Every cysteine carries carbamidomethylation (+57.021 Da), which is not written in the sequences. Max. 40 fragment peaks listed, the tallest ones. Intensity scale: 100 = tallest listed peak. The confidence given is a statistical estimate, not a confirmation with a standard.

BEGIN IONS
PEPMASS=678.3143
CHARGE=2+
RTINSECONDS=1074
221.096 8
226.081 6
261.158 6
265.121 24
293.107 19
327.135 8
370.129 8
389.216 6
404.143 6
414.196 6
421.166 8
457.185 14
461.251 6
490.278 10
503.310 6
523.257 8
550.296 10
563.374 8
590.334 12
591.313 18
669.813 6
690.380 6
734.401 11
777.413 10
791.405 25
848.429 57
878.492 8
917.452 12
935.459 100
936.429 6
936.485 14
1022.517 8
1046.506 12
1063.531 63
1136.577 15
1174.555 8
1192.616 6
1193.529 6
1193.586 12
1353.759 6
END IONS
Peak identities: 265.121 a2, 293.107 b2, 404.143 b3-NH3, 421.166 b3, 523.257 y11-H2O(2+), 590.334 y5, 669.813 precursor-NH3(2+), 791.405 y8, 848.429 y9, 917.452 y10-H2O, 935.459 y10, 1046.506 y11-NH3, 1063.531 y11, 1174.555 y12-H2O
Interpretation: YEQSGGGSSSQIR - 90%
Chemical formula: C54H86N18O23
Share of listed intensity explained: 62%
Measured neutral mass: 1354.614 Da
Residues whose order the peaks leave open: Y1-E2, G6-S8, S9-R13

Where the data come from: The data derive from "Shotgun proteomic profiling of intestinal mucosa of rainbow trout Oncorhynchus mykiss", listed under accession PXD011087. Species of origin: Oncorhynchus mykiss. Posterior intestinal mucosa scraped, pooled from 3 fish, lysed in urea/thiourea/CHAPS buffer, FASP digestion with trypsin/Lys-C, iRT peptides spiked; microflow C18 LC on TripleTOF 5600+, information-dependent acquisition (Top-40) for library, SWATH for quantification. Digestion was done with trypsin. Data were collected on TripleTOF 5600.